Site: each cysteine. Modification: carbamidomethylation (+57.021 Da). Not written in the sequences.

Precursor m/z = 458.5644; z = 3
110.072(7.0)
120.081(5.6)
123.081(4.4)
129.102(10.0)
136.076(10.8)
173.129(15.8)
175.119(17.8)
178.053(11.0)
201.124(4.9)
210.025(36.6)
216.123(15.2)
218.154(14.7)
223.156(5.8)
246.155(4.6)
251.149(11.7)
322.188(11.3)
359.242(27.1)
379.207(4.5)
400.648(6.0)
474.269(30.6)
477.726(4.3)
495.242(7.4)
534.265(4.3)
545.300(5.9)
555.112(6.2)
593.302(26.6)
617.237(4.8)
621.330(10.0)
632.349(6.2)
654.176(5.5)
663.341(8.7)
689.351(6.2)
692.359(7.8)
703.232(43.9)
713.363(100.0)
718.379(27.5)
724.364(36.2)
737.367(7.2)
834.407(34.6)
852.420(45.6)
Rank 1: DGVLHQSYDIAR (99%)
Elemental formula: C59H92N18O20
Precursor mass error: -1.6 ppm
Share of listed intensity explained: 37%
Bond coverage: 8 of 11
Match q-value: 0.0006
Source protein: Uncharacterized protein (CHLRE_16g680454v5, A8JAB9)
Position in protein: 65-76
Protein's organism: Chlamydomonas reinhardtii
Precursor neutral mass: 1372.671 Da
Residues whose order the peaks leave open: D1-L4
Fragment assignments: y1 +R at 175.119, y2 +A at 246.155, y3 +I at 359.242, y4 +D at 474.269, y6 +SY at 724.364, y7 +Q at 852.420, y8++ +H at 495.242, b7 at 737.367, y7-H2O at 834.407, y11-NH3++ at 621.330, int. LHQ at 379.207, Imm-H at 110.072, Imm-Y at 136.076

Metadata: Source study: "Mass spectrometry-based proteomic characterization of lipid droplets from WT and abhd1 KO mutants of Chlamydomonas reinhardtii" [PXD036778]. Sample origin: Chlamydomonas reinhardtii. Sample details: material: isolated lipid droplets; treatment: nitrogen starvation; genotype: abhd1-2 knockout. The sample was digested using trypsin. The mass spectrometer used for acquisition was Q Exactive HF.